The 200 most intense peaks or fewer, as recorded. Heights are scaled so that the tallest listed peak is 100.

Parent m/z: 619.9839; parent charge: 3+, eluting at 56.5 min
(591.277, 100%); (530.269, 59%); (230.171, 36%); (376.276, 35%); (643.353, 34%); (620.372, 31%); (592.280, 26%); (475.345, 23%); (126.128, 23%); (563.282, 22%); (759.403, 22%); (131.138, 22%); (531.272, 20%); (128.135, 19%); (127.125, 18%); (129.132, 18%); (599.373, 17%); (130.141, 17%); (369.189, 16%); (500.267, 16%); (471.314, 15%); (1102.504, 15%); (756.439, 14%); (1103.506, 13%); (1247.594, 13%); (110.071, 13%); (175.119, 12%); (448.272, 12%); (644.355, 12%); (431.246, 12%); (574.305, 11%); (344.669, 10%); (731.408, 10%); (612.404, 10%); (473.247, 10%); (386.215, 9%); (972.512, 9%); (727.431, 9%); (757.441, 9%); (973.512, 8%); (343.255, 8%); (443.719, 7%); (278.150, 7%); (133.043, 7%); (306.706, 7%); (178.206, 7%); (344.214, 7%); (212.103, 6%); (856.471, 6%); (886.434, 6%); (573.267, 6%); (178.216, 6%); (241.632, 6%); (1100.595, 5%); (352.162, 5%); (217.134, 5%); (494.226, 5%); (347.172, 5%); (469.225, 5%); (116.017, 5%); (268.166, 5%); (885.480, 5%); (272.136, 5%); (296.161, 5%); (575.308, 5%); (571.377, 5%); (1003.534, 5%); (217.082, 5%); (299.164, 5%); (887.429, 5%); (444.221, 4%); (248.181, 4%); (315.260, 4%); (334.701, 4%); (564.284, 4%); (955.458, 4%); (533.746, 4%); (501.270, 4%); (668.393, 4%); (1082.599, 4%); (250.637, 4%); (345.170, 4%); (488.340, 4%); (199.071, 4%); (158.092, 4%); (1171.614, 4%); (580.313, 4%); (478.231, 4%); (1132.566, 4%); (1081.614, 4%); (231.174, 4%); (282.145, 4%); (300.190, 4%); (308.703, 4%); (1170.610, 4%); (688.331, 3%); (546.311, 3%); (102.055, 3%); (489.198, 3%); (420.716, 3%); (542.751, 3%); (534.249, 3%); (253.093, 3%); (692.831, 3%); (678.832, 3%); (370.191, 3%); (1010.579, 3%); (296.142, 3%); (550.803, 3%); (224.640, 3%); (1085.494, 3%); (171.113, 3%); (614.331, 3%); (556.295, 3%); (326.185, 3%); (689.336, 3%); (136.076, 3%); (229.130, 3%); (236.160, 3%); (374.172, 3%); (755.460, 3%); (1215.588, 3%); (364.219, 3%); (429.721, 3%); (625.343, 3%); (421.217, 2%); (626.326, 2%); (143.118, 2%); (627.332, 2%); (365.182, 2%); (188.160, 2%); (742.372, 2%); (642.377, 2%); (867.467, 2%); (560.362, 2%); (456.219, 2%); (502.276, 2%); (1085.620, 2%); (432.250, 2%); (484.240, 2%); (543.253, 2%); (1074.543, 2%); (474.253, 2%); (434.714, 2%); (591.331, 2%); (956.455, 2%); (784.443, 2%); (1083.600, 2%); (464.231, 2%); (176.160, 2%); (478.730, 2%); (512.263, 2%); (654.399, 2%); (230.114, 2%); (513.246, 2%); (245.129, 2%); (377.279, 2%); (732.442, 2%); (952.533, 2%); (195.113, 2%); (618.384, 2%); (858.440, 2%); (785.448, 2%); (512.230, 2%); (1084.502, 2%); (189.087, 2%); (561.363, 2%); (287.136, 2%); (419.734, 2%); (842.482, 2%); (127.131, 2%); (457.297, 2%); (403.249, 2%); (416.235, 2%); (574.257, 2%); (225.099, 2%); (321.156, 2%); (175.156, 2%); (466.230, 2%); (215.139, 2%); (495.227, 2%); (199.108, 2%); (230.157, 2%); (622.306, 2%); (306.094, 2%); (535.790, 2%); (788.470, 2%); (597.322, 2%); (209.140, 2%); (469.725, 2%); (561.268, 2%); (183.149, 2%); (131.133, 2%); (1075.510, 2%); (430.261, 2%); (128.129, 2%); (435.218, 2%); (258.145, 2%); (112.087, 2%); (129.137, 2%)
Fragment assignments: 175.119 = y1; 386.215 = y3; 473.247 = y4; 530.269 = y5; 643.353 = y6; 756.439 = y7; 885.480 = y8; 972.512 = y9; 1170.610 = y11; 344.214 = b1; 431.246 = b2; 591.277 = b3; 688.331 = b4; 886.434 = b6; 1102.504 = b8; 1215.588 = b9; 158.092 = y1-NH3; 272.136 = y2-NH3; 369.189 = y3-NH3; 456.219 = y4-NH3; 512.263 = y5-H2O; 513.246 = y5-NH3; 625.343 = y6-H2O; 626.326 = y6-NH3; 867.467 = y8-H2O; 573.267 = b3-H2O; 955.458 = b7-H2O; 1084.502 = b8-H2O; 403.249 = a2; 563.282 = a3; 858.440 = a6; 143.118 = internal-LG-CO; 171.113 = internal-LG; 189.087 = internal-TS; 195.113 = internal-PP; 199.071 = internal-SE-H2O; 199.108 = internal-PT; 212.103 = internal-PN; 217.082 = internal-SE; 258.145 = internal-LGS; 278.150 = internal-PPT-H2O; 296.161 = internal-PPT; 102.055 = imm. E; 112.087 = imm. R-NH3; 133.043 = imm. C(cam); 230.171 = cleaved tag; 126.128 = reporter; 127.125 = reporter; 127.131 = reporter; 128.129 = reporter; 128.135 = reporter; 129.132 = reporter; 129.137 = reporter; 130.141 = reporter; 131.133 = reporter; 131.138 = reporter; 231.174 = cleaved tag 13C; 370.191 = y3-NH3 13C; 432.250 = b2 13C; 474.253 = y4 13C; 531.272 = y5 13C; 564.284 = a3 13C; 592.280 = b3 13C; 644.355 = y6 13C; 689.336 = b4 13C; 757.441 = y7 13C; 956.455 = b7-H2O 13C; 973.512 = y9 13C; 1103.506 = b8 13C; 1171.614 = y11 13C
ID: (tmt)-NSC(cam)PPTSELLGSPNR
Confidence: 99%
Calculated mass: 1856.9254 Da | Mass error: +2.4 ppm | Share of listed intensity explained: 54% | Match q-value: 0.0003 | Protein: Glutathione peroxidase (GPX3, A0ABI7YDU6) | Location: 153-167

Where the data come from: Species: Felis catus. The study sought serum protein biomarkers for early detection of chronic kidney disease in domestic cats. Serum from cats with chronic kidney disease and healthy control cats was profiled by shotgun proteomics in two independent cohorts. Enzyme used for proteolysis: trypsin. These spectra were measured on Orbitrap Fusion Lumos.